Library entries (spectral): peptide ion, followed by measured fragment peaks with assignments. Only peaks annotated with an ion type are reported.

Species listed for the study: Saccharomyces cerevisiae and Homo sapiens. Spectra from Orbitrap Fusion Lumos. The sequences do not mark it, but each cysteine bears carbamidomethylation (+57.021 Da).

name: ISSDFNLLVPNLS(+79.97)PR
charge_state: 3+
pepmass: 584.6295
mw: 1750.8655
mz: [173.127, 201.123, 262.117, 272.171, 333.190, 341.217, 382.177, 439.167, 568.318, 636.297, 646.282, 647.267, 664.292, 665.371, 749.376, 759.364, 760.352, 763.347, 764.439, 777.374, 862.416, 890.456]
h: [47, 52, 40, 311, 90, 54, 346, 46, 60, 49, 86, 116, 247, 999, 43, 76, 123, 597, 150, 219, 42, 71]
annotation: ["a2", "b2", "internal FN", "y2", "y6-H3PO4 2+", "internal NLL", "y6 2+", "y3", "y5-H3PO4", "a6", "b6-H2O", "b6-NH3", "b6", "y6-H3PO4", "a7", "b7-H2O", "b7-NH3", "y6", "y7-H3PO4", "b7", "y7", "b8"]
Certainty: 0.99

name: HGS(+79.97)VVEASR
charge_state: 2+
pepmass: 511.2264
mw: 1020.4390
mz: [102.055, 110.071, 158.093, 167.093, 175.119, 195.088, 245.124, 262.151, 264.109, 316.162, 333.188, 362.087, 363.178, 444.223, 461.151, 502.222, 560.223, 561.300, 591.290, 660.368, 662.329, 689.262, 729.389, 786.410, 827.365, 884.387]
h: [26, 826, 33, 63, 145, 744, 34, 45, 136, 22, 179, 78, 159, 29, 28, 81, 53, 285, 77, 252, 28, 60, 671, 999, 126, 98]
annotation: ["imm E", "imm H", "y1-NH3", "a2", "y1", "b2", "y2-NH3", "y2", "b3-H3PO4", "y3-NH3", "y3", "b3", "b4-H3PO4", "y4-H2O", "b4", "precursor-H2O 2+", "b5", "y5", "b6-H3PO4", "y6", "b7-H3PO4", "b6", "y7-H3PO4", "y8-H3PO4", "y7", "y8"]
Certainty: 0.99